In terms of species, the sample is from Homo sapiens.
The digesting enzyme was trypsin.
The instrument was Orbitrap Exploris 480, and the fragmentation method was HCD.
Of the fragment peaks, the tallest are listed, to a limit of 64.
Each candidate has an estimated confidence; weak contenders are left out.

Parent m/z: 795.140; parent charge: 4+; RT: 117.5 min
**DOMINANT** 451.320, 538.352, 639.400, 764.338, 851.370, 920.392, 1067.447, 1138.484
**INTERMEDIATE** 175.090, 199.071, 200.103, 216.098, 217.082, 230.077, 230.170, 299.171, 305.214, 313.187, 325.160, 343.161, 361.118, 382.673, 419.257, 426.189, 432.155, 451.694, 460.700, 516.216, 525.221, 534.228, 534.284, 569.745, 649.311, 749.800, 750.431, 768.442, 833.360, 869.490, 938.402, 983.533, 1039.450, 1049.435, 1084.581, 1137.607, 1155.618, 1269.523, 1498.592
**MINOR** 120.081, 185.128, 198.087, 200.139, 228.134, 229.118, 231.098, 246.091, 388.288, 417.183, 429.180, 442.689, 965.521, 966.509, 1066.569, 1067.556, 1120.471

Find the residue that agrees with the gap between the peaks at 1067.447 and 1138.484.
The gap amounts to 71.037; the matching residue is alanine (A) at residue mass 71.037.

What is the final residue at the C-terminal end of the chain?
Lysine (K)

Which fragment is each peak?
451.320 y1
538.352 y2
639.400 y3
768.442 y4
869.490 y5
983.533 y6
1084.581 y7
1155.618 y8
419.257 b1
534.284 b2
649.311 b3
764.338 b4
851.370 b5
938.402 b6
1067.447 b7
1138.484 b8
1269.523 b9
1498.592 b11
750.431 y4-H2O
965.521 y6-H2O
966.509 y6-NH3
1066.569 y7-H2O
1067.556 y7-NH3
1137.607 y8-H2O
833.360 b5-H2O
920.392 b6-H2O
1049.435 b7-H2O
1120.471 b8-H2O
1039.450 a7
185.128 internal LA
198.087 internal TN-H2O
199.071 internal SE-H2O
200.103 internal AQ
200.139 internal QV-CO
216.098 internal TN
217.082 internal SE
228.134 internal QV
229.118 internal DI
230.077 internal ND
231.098 internal TE
246.091 internal MN
299.171 internal AQV
313.187 internal LAQ
343.161 internal NDI
361.118 internal MND
432.155 internal AMND
305.214 whole tag

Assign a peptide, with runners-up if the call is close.
#1 (+304.21)-NDDDSSEAMNDILAQVATNTETSK(+304.21) (99%)